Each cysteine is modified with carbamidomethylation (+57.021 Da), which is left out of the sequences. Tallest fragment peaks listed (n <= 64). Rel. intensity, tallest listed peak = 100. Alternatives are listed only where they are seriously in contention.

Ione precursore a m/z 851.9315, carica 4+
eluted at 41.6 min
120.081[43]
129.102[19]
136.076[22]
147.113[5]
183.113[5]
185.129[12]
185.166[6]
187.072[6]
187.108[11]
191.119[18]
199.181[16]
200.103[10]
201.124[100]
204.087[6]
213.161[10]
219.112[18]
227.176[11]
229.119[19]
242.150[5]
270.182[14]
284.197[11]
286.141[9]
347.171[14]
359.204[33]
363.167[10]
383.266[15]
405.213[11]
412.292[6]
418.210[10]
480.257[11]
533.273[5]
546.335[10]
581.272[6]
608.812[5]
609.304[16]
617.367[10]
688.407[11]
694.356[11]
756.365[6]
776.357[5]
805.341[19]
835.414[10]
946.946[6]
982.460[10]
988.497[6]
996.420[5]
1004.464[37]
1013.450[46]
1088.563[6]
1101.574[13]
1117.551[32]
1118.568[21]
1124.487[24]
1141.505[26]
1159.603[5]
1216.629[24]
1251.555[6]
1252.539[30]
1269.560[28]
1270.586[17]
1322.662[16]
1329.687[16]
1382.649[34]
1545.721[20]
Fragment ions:
mz,ion
120.081,immonium F
129.102,y1-H2O
136.076,immonium Y
147.113,y1
185.129,int. AL
185.166,int. LV-CO
187.072,int. GE
191.119,int. AF-CO
199.181,int. LI-CO
200.103,int. AQ
201.124,a2
213.161,int. LV
219.112,int. AF
227.176,int. LI
229.119,b2
242.150,int. LQ
284.197,int. ALV
286.141,b3
347.171,int. FAQ
363.167,int. AQY
405.213,int. QYL
412.292,int. KALV
418.210,y7-H2O++
480.257,y4
533.273,int. QYLQ
608.812,b11++
609.304,y5
756.365,y6
805.341,b7
835.414,y7-H2O
996.420,y8-NH3
1004.464,b9
1013.450,y8
1117.551,b10
1124.487,y9-NH3
1141.505,y9
1216.629,b11
1251.555,y10-H2O
1252.539,y10-NH3
1269.560,y10
1329.687,b12
1382.649,y11
1545.721,y12
Best candidate: DLGEENFKALVLIAFAQYLQQCPFED(-18.01)HVK
Probability correct: 0.80
Alternatives: other (0.20)
Neutral mass: 3403.697 Da

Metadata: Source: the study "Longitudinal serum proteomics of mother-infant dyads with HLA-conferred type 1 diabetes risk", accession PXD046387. Species: Homo sapiens. Experimental condition: material: serum; clinical group: HLA-conferred type 1 diabetes risk. The proteins were cleaved with trypsin. Acquisition details: instrument Q Exactive HF, fragmentation HCD.